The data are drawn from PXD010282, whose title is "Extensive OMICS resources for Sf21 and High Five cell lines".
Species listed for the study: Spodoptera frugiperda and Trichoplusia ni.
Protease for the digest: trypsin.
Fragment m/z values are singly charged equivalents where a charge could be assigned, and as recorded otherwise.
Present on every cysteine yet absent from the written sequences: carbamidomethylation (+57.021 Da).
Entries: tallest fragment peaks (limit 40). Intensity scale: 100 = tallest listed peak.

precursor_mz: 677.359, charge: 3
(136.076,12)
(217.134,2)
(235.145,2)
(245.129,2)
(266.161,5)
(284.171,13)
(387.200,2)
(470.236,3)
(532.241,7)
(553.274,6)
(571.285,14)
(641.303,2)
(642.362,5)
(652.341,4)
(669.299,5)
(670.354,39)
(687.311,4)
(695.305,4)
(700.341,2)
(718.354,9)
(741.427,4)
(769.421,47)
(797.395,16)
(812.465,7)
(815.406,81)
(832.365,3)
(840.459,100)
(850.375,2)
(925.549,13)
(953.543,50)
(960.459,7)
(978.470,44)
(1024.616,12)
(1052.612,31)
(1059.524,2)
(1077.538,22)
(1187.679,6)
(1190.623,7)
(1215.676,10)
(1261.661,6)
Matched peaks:
y2 +HK: 284.17
y4 +AD: 470.24
y6 +FT: 718.35
y7 +P: 815.41
y8 +Y: 978.47
y9 +V: 1077.54
y10 +I: 1190.62
y11 +A: 1261.66
b3 +RTE: 387.20
b5 +PS: 571.29
b6 +V: 670.35
b7 +V: 769.42
b8 +A: 840.46
b9 +I: 953.54
b10 +V: 1052.61
b11 +Y: 1215.68
y2-H2O: 266.16
y6-H2O: 700.34
y7-H2O: 797.40
y8-H2O: 960.46
y9-H2O: 1059.52
b5-H2O: 553.27
b6-H2O: 652.34
a6: 642.36
a7: 741.43
a8: 812.47
a9: 925.55
a10: 1024.62
a11: 1187.68
internal PF-CO: 217.13
internal PF: 245.13
internal PFTAD: 532.24
internal PFTADH: 669.30
Y immonium: 136.08
Proposed peptide: RTEPSVVAIVYPFTADHK - very high, 99%
PTMs: none | Elemental formula: C93H144N24O27 | Theoretical neutral mass: 2029.0633 Da | Matched intensity: 97% | Backbone bonds with an ion: 11 of 17 | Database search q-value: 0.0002 | Protein match: ATP-citrate synthase (LOC113505697, A0A7E5WTZ2) | Residues: 510-527 | Species: Trichoplusia ni | Precursor neutral mass: 2029.055 Da | Order not fixed by the main ion series: R1-E3, P4-S5, F13-T14, A15-D16, H17-K18